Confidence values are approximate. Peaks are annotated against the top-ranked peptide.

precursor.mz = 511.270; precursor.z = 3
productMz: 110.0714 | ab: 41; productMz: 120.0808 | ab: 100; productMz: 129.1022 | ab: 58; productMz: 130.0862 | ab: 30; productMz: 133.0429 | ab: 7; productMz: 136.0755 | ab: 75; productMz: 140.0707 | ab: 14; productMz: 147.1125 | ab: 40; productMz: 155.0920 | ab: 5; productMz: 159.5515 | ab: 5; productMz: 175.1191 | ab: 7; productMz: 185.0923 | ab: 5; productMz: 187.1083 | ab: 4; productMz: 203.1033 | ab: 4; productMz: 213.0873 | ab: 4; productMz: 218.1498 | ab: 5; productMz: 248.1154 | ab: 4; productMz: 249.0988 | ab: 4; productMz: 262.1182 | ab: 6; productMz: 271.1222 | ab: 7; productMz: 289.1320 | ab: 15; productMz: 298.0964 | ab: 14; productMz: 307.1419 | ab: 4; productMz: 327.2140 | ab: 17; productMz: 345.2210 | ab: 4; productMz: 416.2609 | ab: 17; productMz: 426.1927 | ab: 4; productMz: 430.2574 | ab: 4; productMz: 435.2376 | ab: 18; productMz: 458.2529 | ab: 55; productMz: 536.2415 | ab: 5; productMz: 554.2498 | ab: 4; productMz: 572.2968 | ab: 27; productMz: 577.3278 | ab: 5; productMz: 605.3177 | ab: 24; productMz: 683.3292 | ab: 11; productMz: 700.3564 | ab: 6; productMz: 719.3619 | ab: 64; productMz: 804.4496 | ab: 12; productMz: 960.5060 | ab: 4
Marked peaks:
ion	m/z
y1 +K	147.1125
y3 +C(cam)K	435.2376
y4 +H	572.2968
y5 +Q	700.3564
b3 +RLG	327.2140
b4 +M	458.2529
b5 +F	605.3177
b6 +N	719.3619
b8 +IQ	960.5060
y1-18	129.1022
y1-17	130.0862
y5-17	683.3292
a4	430.2574
a5	577.3278
int FN	262.1182
int C(cam)K	289.1320
int HC(cam)	298.0964
int HC(cam)K	426.1927
int QHC(cam)K	554.2498
imm. H	110.0714
imm. F	120.0808
imm. C(cam)	133.0429
ID: RLGMFNIQHC(cam)KK (confidence 98%)
Modifications: carbamidomethylation on C10; Chemical formula: C66H110N22O16S2; Calculated mass: 1530.7912 Da; Matched intensity: 75%; Bonds covered: 8 of 11; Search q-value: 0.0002; Source protein: Alpha-1-antitrypsin (SERPINA1, P01009); Taxon: Homo sapiens; Residues whose order the peaks leave open: R1-G3, C10-K11

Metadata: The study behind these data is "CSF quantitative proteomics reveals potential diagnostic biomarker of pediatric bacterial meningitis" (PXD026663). The sample analysed here came from Homo sapiens. Protein digestion was performed with trypsin. The data come from Q Exactive. Peaks come from MaxQuant's processed lists, in which most multiply charged fragments are given as 1+.